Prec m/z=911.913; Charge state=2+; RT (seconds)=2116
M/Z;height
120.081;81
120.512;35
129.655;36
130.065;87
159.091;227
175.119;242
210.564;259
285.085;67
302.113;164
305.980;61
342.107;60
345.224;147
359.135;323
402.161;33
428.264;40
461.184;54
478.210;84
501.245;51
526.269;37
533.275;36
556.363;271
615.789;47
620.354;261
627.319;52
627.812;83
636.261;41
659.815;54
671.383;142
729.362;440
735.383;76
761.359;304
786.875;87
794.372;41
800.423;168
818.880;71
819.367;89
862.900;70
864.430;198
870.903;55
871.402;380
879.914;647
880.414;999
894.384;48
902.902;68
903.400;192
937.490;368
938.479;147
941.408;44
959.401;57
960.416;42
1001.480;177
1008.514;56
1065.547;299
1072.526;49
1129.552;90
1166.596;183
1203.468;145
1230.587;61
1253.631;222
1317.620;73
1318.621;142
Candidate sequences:
- WDGFSTGAHEDKM[Oxidation]GIR, 99%
Modifications: oxidation on M13
Formula: C78H115N23O26S
Intensity explained: 73%
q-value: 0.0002
Source protein: Acyl-CoA dehydrogenase, short-chain specific (acdB, Q188I5)
Location: 188-203
Taxon: Clostridioides difficile
Precursor neutral mass: 1821.811 Da
Order taken from the database: K12-M13, G14-I15
Fragment annotation: 120.081 immonium F, 159.091 immonium W, 175.119 y1, 302.113 b2, 345.224 y3, 359.135 b3, 428.264 y4-CH4SO, 501.245 y8++, 620.354 y5, 671.383 y6-CH4SO, 729.362 y14-CH4SO++, 735.383 y6, 761.359 y14++, 786.875 y15-CH4SO++, 800.423 y7-CH4SO, 818.880 y15++, 864.430 y7, 879.914 parent-CH4SO++, 880.414 parent-CH4SO++ M+1, 902.902 parent-H2O++, 903.400 parent-NH3++, 937.490 y8-CH4SO, 959.401 b9, 1001.480 y8, 1065.547 y10-CH4SO, 1072.526 y9, 1129.552 y10, 1166.596 y11-CH4SO, 1203.468 b11, 1230.587 y11, 1253.631 y12-CH4SO, 1317.620 y12

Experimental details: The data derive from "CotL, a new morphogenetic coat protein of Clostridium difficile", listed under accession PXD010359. Sample organism: Clostridioides difficile 630. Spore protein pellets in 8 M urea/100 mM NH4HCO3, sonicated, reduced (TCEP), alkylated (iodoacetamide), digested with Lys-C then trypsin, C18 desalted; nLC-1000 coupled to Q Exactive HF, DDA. Conditions of this sample: strain: 630; material: spores; extract: total spore proteins, urea 8 M. Protease for the digest: trypsin. Spectra were recorded on Q Exactive HF using HCD fragmentation.